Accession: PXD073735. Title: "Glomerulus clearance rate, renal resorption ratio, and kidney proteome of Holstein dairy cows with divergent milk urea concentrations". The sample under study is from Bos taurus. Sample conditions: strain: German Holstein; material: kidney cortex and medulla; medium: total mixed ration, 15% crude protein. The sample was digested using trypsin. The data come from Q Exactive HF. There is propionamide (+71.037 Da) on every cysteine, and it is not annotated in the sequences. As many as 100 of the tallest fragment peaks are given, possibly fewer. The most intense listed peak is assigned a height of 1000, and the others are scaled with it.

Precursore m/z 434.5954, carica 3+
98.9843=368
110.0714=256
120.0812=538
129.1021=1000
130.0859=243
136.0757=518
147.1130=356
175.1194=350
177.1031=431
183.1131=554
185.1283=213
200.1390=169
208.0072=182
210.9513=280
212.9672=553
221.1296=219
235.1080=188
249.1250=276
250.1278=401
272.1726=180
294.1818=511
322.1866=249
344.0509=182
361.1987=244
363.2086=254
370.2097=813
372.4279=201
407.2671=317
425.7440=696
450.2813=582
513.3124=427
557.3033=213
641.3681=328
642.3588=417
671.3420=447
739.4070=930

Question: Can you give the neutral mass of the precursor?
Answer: 1300.764 Da, i.e. (m/z − 1.00728) × 3.

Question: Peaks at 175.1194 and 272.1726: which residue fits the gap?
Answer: The gap comes to 97.0532. The residue that fits is proline (P), residue mass 97.0528.

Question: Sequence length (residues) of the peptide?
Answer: A total of 11 residues.

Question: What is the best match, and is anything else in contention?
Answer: KALHIPEQLPR, 99%

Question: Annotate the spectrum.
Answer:
* 110.0714 = imm H
* 175.1194 = y1
* 183.1131 = b2-NH3
* 200.1390 = b2
* 272.1726 = y2
* 322.1866 = internal-ALH
* 361.1987 = y6-H2O++
* 370.2097 = y6++
* 450.2813 = b4
* 513.3124 = y4
* 642.3588 = y5
* 739.4070 = y6

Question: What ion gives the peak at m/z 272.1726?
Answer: At m/z 272.1726 the ion is y2, which denotes the last 2 residues (PR), charge 1+.

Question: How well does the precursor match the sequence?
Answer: Against the calculated m/z of 434.5945, the error is +2.2 ppm.